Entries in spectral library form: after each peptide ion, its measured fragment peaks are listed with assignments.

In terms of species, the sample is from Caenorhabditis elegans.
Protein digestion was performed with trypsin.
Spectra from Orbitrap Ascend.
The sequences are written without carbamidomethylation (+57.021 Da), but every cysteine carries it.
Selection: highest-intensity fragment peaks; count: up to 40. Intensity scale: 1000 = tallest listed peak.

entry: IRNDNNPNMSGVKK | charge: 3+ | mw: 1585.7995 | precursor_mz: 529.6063
Masse 938.44 Int. 91 (b8)
Masse 903.41 Int. 72
Masse 860.47 Int. 334 (y8)
Masse 843.44 Int. 155 (y8-NH3)
Masse 790.33 Int. 177
Masse 763.41 Int. 214 (y7)
Masse 746.39 Int. 89 (y7-NH3)
Masse 727.35 Int. 1000 (b6)
Masse 710.32 Int. 164 (b6-NH3)
Masse 699.35 Int. 75 (a6)
Masse 660.37 Int. 348
Masse 649.37 Int. 280 (y6)
Masse 630.33 Int. 151
Masse 613.30 Int. 386 (b5)
Masse 581.26 Int. 73
Masse 559.32 Int. 160
Masse 523.93 Int. 204 (precursor-NH3+++)
Masse 520.75 Int. 73
Masse 518.33 Int. 273 (y5)
Masse 518.26 Int. 125
Masse 507.76 Int. 313
Masse 499.26 Int. 142 (b4)
Masse 482.19 Int. 111
Masse 460.25 Int. 296
Masse 431.30 Int. 73 (y4)
Masse 430.74 Int. 505 (y8++)
Masse 422.22 Int. 139 (y8-NH3++)
Masse 399.15 Int. 124
Masse 364.18 Int. 116 (b6++)
Masse 355.66 Int. 111 (b6-NH3++)
Masse 288.12 Int. 89
Masse 271.09 Int. 70
Masse 261.16 Int. 94
Masse 242.19 Int. 98
Masse 212.10 Int. 193 (int. NP)
Masse 178.05 Int. 103
Masse 147.11 Int. 118 (y1)
Masse 141.07 Int. 70
Masse 130.09 Int. 79 (y1-NH3)
Masse 129.10 Int. 336 (y1-H2O)
Reliability: 0.99

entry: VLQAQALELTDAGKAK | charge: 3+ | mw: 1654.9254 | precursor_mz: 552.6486
Masse 1045.59 Int. 140 (y10)
Masse 932.51 Int. 247 (y9)
Masse 888.42 Int. 184
Masse 875.40 Int. 142
Masse 855.47 Int. 240
Masse 803.46 Int. 191 (y8)
Masse 801.46 Int. 231
Masse 778.94 Int. 214 (y15++)
Masse 764.36 Int. 639
Masse 728.36 Int. 143
Masse 722.39 Int. 702 (y14++)
Masse 718.41 Int. 223
Masse 713.88 Int. 390 (y14-NH3++)
Masse 713.39 Int. 261 (y14-H2O++)
Masse 699.85 Int. 408
Masse 699.35 Int. 280
Masse 690.84 Int. 153
Masse 690.38 Int. 221 (y7)
Masse 688.37 Int. 1000
Masse 658.36 Int. 330 (y13++)
Masse 642.33 Int. 356
Masse 636.31 Int. 146
Masse 617.34 Int. 182
Masse 605.32 Int. 223
Masse 526.54 Int. 143
Masse 524.22 Int. 139
Masse 518.27 Int. 223
Masse 428.24 Int. 140
Masse 304.13 Int. 368
Masse 276.13 Int. 185
Masse 213.16 Int. 149 (b2)
Masse 187.14 Int. 174
Masse 185.16 Int. 530 (a2)
Masse 175.12 Int. 147
Masse 147.11 Int. 167 (y1)
Masse 143.48 Int. 157
Masse 129.10 Int. 237 (y1-H2O)
Masse 120.57 Int. 400
Masse 120.08 Int. 147
Masse 110.07 Int. 176
Reliability: 0.99

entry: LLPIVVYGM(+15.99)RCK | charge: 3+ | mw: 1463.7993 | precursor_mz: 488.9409
Masse 1028.50 Int. 140 (y8)
Masse 964.50 Int. 82 (y8-CH4SO)
Masse 961.54 Int. 53
Masse 929.43 Int. 145 (y7)
Masse 865.43 Int. 85 (y7-CH4SO)
Masse 847.49 Int. 74
Masse 830.36 Int. 209 (y6)
Masse 807.50 Int. 94
Masse 766.36 Int. 110 (y6-CH4SO)
Masse 694.41 Int. 407
Masse 667.30 Int. 100 (y5)
Masse 623.84 Int. 132
Masse 619.82 Int. 1000 (y10++)
Masse 603.31 Int. 56
Masse 587.82 Int. 170 (y10-CH4SO++)
Masse 572.38 Int. 77
Masse 571.30 Int. 144 (y9++)
Masse 567.30 Int. 176
Masse 514.75 Int. 334 (y8++)
Masse 482.75 Int. 70 (y8-CH4SO++)
Masse 465.22 Int. 95 (y7++)
Masse 453.92 Int. 59
Masse 413.55 Int. 679 (y10+++)
Masse 409.28 Int. 53 (int. PIVV)
Masse 392.22 Int. 111
Masse 310.21 Int. 181 (int. PIV)
Masse 287.10 Int. 60
Masse 256.20 Int. 208
Masse 246.18 Int. 58
Masse 227.18 Int. 224 (b2)
Masse 211.14 Int. 257 (int. LP)
Masse 199.18 Int. 689 (a2)
Masse 183.15 Int. 430 (int. LP-CO)
Masse 175.12 Int. 68
Masse 171.15 Int. 55
Masse 147.11 Int. 71 (y1)
Masse 143.12 Int. 241
Masse 136.08 Int. 127 (imm Y)
Masse 129.10 Int. 80 (y1-H2O)
Masse 120.08 Int. 107
Reliability: 0.99